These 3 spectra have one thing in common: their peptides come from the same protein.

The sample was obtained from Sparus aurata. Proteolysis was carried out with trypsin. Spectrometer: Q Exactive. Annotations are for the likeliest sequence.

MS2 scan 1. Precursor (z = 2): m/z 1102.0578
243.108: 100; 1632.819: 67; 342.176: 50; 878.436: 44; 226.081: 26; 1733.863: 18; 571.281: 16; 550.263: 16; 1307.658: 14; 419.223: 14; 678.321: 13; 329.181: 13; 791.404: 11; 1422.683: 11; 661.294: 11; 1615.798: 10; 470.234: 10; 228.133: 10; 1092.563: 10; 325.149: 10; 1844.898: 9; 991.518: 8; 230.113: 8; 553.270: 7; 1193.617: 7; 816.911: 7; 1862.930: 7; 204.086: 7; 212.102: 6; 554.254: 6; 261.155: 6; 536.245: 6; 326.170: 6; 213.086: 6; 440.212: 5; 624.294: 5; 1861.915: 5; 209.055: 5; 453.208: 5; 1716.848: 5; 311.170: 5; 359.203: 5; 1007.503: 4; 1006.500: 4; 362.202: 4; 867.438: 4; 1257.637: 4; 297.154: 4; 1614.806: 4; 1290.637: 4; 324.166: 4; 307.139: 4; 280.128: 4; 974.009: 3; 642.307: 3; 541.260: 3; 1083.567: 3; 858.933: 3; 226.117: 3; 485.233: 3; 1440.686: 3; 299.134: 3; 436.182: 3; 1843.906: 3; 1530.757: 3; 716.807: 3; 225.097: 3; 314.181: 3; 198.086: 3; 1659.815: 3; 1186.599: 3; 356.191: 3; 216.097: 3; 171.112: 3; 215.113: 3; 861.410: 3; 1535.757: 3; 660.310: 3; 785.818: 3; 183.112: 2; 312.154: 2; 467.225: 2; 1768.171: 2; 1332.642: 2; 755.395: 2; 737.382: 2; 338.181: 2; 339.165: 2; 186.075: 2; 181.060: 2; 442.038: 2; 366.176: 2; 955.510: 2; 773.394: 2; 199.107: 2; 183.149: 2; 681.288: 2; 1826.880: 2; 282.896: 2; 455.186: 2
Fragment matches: 261.155 y2, 362.202 y3, 419.223 y4, 550.263 y5, 678.321 y6, 791.404 y7, 878.436 y8, 991.518 y9, 1092.563 y10, 1193.617 y11, 1307.658 y12, 1422.683 y13, 1535.757 y14, 1632.819 y15, 816.911 y15++, 1733.863 y16, 867.438 y16++, 1861.915 y17, 243.108 b2, 342.176 b3, 470.234 b4, 571.281 b5, 660.310 y6-H2O, 661.294 y6-NH3, 773.394 y7-H2O, 861.410 y8-NH3, 1290.637 y12-NH3, 1614.806 y15-H2O, 1615.798 y15-NH3, 1716.848 y16-NH3, 1843.906 y17-H2O, 1844.898 y17-NH3, 225.097 b2-H2O, 226.081 b2-NH3, 324.166 b3-H2O, 325.149 b3-NH3, 453.208 b4-NH3, 553.270 b5-H2O, 554.254 b5-NH3, 215.113 a2, 314.181 a3, 171.112 internal-TP-CO, 198.086 internal-NT-H2O, 199.107 internal-TP, 212.102 internal-QT-H2O, 216.097 internal-NT, 228.133 internal-QV, 230.113 internal-QT, 311.170 internal-VQT-H2O, 326.170 internal-PLD, 329.181 internal-VQT, 356.191 internal-QVQ, 440.212 internal-PLDN, 541.260 internal-PLDNT, 642.307 internal-PLDNTT, 1862.930 y17 isotope
Matches:
* NQVQTPLDNTTISLQMGTNK (prob. 0.99)

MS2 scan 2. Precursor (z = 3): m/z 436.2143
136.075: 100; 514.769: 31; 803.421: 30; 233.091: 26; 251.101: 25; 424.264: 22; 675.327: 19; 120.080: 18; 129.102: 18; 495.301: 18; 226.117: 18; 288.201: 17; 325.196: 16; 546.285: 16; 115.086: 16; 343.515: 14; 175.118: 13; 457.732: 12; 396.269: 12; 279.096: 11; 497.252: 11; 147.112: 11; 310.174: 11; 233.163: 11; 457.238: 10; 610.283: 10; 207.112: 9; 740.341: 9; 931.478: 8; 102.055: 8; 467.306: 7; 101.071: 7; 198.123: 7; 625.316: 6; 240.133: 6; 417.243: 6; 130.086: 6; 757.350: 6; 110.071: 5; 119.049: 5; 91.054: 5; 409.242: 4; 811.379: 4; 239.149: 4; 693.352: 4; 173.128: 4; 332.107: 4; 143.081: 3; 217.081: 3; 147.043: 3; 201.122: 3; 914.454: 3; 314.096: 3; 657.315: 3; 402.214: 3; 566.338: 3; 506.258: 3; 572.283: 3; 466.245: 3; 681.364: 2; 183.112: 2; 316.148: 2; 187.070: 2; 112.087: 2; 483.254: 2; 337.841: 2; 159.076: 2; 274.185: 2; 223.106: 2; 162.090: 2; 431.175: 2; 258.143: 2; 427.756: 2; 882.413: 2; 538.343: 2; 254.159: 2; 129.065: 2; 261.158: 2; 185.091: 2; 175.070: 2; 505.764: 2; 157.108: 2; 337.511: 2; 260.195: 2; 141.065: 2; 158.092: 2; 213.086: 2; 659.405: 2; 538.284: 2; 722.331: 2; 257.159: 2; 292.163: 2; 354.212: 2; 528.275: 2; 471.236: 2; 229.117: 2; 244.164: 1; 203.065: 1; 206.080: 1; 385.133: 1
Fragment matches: 175.118 y1, 288.201 y2, 417.243 y3, 546.285 y4, 675.327 y5, 803.421 y6, 402.214 y6++, 931.478 y7, 466.245 y7++, 514.769 y8++, 343.515 y8+++, 572.283 y9++, 279.096 b2, 157.108 y1-H2O, 158.092 y1-NH3, 528.275 y4-H2O, 657.315 y5-H2O, 914.454 y7-NH3, 457.238 y7-H2O++, 457.732 y7-NH3++, 505.764 y8-H2O++, 506.258 y8-NH3++, 251.101 a2, 185.091 internal-DP-CO, 198.123 internal-PQ-CO, 213.086 internal-DP, 226.117 internal-PQ, 240.133 internal-KE-H2O, 257.159 internal-QK, 258.143 internal-KE, 354.212 internal-PQK, 483.254 internal-PQKE, 101.071 Imm-Q, 102.055 Imm-E, 112.087 Imm-R-NH3, 136.075 Imm-Y
Matches:
* YDPQKEEELR (prob. 0.99)
Probable second peptide in the scan: RPAVAADSEVYK [z=3] - 147.112 y1, 254.159 b2, 310.174 y2, 325.196 b3, 409.242 y3, 424.264 b4, 495.301 b5, 538.284 y4, 566.338 b6, 625.316 y5, 681.364 b7, 740.341 y6, 811.379 y7, 882.413 y8

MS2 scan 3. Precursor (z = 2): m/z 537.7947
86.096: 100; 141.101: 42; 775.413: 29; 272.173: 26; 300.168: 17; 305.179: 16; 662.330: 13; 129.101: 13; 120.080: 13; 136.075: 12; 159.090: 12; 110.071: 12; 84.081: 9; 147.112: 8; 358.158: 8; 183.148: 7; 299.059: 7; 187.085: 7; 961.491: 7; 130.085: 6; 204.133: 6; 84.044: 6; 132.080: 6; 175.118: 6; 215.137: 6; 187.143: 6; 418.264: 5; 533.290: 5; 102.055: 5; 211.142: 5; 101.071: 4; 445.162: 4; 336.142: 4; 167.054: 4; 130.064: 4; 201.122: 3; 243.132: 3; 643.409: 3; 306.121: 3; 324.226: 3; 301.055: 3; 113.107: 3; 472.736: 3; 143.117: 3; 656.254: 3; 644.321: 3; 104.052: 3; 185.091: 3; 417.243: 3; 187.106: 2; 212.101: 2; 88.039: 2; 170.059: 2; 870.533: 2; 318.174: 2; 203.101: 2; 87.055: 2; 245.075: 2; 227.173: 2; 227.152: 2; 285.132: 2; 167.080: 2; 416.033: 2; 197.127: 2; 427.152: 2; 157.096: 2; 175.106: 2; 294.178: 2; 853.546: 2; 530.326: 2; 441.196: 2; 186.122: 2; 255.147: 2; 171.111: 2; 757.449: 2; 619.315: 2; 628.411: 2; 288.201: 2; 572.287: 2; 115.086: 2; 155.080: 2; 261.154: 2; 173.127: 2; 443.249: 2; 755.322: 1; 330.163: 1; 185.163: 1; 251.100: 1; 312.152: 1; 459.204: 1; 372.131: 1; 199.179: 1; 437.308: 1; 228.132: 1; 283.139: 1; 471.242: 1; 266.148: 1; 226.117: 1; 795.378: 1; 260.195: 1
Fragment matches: 147.112 y1, 204.133 y2, 305.179 y3, 418.264 y4, 533.290 y5, 662.330 y6, 775.413 y7, 961.491 y8, 300.168 b2, 129.101 y1-H2O, 130.085 y1-NH3, 186.122 y2-H2O, 187.106 y2-NH3, 201.122 y4-NH3++, 644.321 y6-H2O, 472.736 y8-NH3++, 272.173 a2, 187.143 internal-IT-CO, 197.127 internal-IT-H2O, 215.137 internal-IT, 243.132 internal-IE, 245.075 internal-ED, 312.152 internal-DIT-H2O, 330.163 internal-DIT, 358.158 internal-IED, 459.204 internal-EDIT, 471.242 internal-IEDI, 84.044 Imm-E-H2O, 84.081 Imm-K-NH3, 86.096 Imm-L/I, 88.039 Imm-D, 102.055 Imm-E, 159.090 Imm-W
Matches:
* IWIEDITGK (prob. 0.99)

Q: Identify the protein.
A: Calponin (cnn2, A0A671UK19).

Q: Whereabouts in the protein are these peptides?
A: YDPQKEEELR (23-32), IWIEDITGK (33-41), NQVQTPLDNTTISLQMGTNK (192-211).

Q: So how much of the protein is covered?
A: A total of 39 of 316 residues (12%).